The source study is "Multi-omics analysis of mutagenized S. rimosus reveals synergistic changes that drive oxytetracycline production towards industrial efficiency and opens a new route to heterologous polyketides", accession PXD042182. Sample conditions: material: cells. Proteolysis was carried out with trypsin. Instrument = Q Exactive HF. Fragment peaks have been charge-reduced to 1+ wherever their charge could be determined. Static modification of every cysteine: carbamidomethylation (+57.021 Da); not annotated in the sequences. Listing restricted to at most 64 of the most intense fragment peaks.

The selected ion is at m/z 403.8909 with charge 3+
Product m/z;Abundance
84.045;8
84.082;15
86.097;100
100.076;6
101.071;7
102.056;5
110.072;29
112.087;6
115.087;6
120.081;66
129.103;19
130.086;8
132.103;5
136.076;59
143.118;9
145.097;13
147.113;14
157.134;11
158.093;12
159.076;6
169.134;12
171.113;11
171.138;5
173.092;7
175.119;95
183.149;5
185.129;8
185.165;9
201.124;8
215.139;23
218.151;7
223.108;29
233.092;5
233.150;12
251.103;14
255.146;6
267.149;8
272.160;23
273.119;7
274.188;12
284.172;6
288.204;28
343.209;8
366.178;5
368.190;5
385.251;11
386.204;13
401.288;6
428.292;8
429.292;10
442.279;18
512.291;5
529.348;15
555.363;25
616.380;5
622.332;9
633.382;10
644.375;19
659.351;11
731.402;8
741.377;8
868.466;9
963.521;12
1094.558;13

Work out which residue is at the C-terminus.
R, that is, arginine.

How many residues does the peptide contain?
Its length is 11 residues.

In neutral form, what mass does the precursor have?
(m/z − 1.00728) × 3 = 1208.651 Da.

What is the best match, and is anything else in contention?
LVEHDGTGLLR (almost certain)

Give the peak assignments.
86.10 = L/I immonium, 175.12 = y1, 110.07 = H immonium, 288.20 = y2, 272.16 = internal-TGL, 158.09 = y1-NH3, 185.17 = a2, 868.47 = y8, 731.40 = y7, 84.05 = E-H2O immonium, 112.09 = R-NH3 immonium, 401.29 = y3, 366.18 = internal-VEH, 616.38 = y6, 102.06 = E immonium

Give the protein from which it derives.
Bis(5'-nucleosyl)-tetraphosphatase PrpE (Asymmetrical) (prpE, A0ABY3YY64), residues 722 to 732.

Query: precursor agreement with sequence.
theoretical_mz=403.8911; error=-0.4 ppm.